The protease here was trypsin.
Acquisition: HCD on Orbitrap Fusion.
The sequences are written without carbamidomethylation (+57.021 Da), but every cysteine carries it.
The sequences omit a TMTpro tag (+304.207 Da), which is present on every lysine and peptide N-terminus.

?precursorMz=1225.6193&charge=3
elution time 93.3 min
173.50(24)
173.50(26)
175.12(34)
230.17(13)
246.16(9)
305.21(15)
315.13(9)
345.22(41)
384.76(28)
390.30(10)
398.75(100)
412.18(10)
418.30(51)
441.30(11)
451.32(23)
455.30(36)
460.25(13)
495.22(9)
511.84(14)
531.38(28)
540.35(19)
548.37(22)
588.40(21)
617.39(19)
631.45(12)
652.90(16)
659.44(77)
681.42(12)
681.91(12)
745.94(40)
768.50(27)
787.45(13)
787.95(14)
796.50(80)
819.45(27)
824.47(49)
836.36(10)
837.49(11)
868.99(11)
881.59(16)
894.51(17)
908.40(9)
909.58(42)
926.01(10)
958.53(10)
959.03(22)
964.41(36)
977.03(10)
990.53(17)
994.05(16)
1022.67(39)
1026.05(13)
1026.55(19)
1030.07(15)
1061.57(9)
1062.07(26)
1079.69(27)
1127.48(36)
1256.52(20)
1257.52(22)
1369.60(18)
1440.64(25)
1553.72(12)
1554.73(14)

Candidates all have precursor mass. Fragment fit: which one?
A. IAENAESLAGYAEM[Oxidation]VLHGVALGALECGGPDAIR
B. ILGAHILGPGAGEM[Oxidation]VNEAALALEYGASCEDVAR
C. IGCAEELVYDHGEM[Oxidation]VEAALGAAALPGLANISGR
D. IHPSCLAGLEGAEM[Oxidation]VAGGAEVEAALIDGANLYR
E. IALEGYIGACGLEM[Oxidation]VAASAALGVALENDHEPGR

ILGAHILGPGAGEM[Oxidation]VNEAALALEYGASCEDVAR, choice B.

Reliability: 99%
Ions assigned:
- y1+, 175.12
- y2+, 246.16
- y3+, 345.22
- y4+, 460.25
- y7+, 836.36
- y9+, 964.41
- y10+, 1127.48
- y11+, 1256.52
- y12+, 1369.60
- y13+, 1440.64
- y14+, 1553.72
- b1+, 418.30
- b2+, 531.38
- b3+, 588.40
- b4+, 659.44
- b5+, 796.50
- b5++, 398.75
- b6+, 909.58
- b6++, 455.30
- b7+, 1022.67
- b7++, 511.84
- b8+, 1079.69
- b8++, 540.35
- b10++, 617.39
- b11++, 652.90
- b12++, 681.42
- b13++, 745.94
- b14++, 819.45
- b15++, 868.99
- b16++, 926.01
- b17++, 990.53
- b18++, 1026.05
- b19++, 1061.57
- a1+, 390.30
- a4+, 631.45
- a5+, 768.50
- a6+, 881.59
- int(NEA), 315.13
- int(PGAGE), 412.18
- whole tag, 305.21
- b12++ 13C, 681.91
- b18++ 13C, 1026.55
- y11+ 13C, 1257.52
- y14+ 13C, 1554.73